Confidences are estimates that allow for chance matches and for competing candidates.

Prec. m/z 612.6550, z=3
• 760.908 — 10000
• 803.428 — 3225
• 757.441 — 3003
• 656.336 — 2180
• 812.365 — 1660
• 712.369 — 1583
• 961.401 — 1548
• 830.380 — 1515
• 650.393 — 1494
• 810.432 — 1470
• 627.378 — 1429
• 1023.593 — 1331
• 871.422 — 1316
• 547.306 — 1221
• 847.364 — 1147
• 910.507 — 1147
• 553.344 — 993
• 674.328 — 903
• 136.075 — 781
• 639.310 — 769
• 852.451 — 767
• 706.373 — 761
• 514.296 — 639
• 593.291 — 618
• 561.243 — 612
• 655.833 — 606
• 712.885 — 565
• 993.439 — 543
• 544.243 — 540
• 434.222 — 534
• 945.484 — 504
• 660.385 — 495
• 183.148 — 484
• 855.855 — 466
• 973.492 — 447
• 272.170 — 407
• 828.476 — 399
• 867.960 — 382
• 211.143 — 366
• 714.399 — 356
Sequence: KEGGLGNLTYPLMSDLK (highly likely)
Mods: none
Mass error: -3.7 ppm
Backbone bonds with an ion: 4 of 16
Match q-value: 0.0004
Neutral mass: 1834.943 Da
Labelled peaks:
• 760.908 — 10000 <unknown>
• 803.428 — 3225 <y7+>
• 757.441 — 3003 <unknown>
• 656.336 — 2180 <b7+>
• 812.365 — 1660 <unknown>
• 712.369 — 1583 <unknown>
• 961.401 — 1548 <unknown>
• 830.380 — 1515 <unknown>
• 650.393 — 1494 <unknown>
• 810.432 — 1470 <unknown>
• 627.378 — 1429 <unknown>
• 1023.593 — 1331 <unknown>
• 871.422 — 1316 <unknown>
• 547.306 — 1221 <unknown>
• 847.364 — 1147 <unknown>
• 910.507 — 1147 <unknown>
• 553.344 — 993 <unknown>
• 674.328 — 903 <unknown>
• 136.075 — 781 <imm Y>
• 639.310 — 769 <b7-NH3+>
• 852.451 — 767 <b9-H2O+>
• 706.373 — 761 <y6+>
• 514.296 — 639 <unknown>
• 593.291 — 618 <y5+>
• 561.243 — 612 <unknown>
• 655.833 — 606 <unknown>
• 712.885 — 565 <unknown>
• 993.439 — 543 <unknown>
• 544.243 — 540 <unknown>
• 434.222 — 534 <unknown>
• 945.484 — 504 <unknown>
• 660.385 — 495 <unknown>
• 183.148 — 484 <unknown>
• 855.855 — 466 <unknown>
• 973.492 — 447 <unknown>
• 272.170 — 407 <unknown>
• 828.476 — 399 <unknown>
• 867.960 — 382 <unknown>
• 211.143 — 366 <unknown>
• 714.399 — 356 <unknown>

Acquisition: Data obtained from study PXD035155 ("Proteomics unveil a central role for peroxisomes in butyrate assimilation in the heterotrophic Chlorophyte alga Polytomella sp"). Taxon: Polytomella sp. SAG 198.80. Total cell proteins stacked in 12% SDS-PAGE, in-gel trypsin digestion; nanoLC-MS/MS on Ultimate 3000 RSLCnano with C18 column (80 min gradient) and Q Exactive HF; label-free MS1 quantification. Sample conditions: strain: SAG 198.80; material: cells; medium: HAP medium with acetate (1 gC/L); time: exponential growth phase. Proteins were cut into peptides with trypsin. Spectra from Q Exactive HF.